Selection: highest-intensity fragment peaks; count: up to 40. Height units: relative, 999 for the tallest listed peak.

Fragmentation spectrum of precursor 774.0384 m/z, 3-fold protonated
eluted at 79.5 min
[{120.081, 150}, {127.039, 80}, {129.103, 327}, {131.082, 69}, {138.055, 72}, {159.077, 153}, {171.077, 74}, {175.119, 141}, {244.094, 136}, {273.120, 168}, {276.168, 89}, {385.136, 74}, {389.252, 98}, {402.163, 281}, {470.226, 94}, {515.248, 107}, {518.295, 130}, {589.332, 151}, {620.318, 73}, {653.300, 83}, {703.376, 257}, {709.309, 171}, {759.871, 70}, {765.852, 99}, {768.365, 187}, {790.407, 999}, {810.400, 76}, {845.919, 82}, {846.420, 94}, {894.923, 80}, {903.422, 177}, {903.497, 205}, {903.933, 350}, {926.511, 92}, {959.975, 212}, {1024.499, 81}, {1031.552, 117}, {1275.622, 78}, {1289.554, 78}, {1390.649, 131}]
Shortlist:
1. TGNEIDATKDDEQISNAEITR (prob. 99%)
PTMs: none; Neutral mass: 2319.093 Da
Ions assigned:
[{120.081, 150} ?, {127.039, 80} ?, {129.103, 327} ?, {131.082, 69} a2+, {138.055, 72} ?, {159.077, 153} b2+, {171.077, 74} ?, {175.119, 141} y1+, {244.094, 136} int. NE, {273.120, 168} b3+, {276.168, 89} y2+, {385.136, 74} b4-NH3+, {389.252, 98} y3+, {402.163, 281} b4+, {470.226, 94} ?, {515.248, 107} b5+, {518.295, 130} y4+, {589.332, 151} y5+, {620.318, 73} ?, {653.300, 83} ?, {703.376, 257} y6+, {709.309, 171} b13++, {759.871, 70} y13++, {765.852, 99} b14++, {768.365, 187} precursor-NH3+++, {790.407, 999} y7+, {810.400, 76} y14++, {845.919, 82} y15++, {846.420, 94} y15++ isotope, {894.923, 80} y16-NH3++, {903.422, 177} ?, {903.497, 205} y8+, {903.933, 350} ?, {926.511, 92} ?, {959.975, 212} y17++, {1024.499, 81} y18++, {1031.552, 117} y9+, {1275.622, 78} y11+, {1289.554, 78} b12+, {1390.649, 131} y12+]

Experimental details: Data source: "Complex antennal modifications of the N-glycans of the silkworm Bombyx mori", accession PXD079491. This sample is of Bombyx mori origin. Experimental condition: extract: HILIC glycopeptide enrichment, trypsin in-solution digest. Peptides were produced with trypsin as the protease. The measurements used Q Exactive HF as the mass spectrometer and HCD for fragmentation.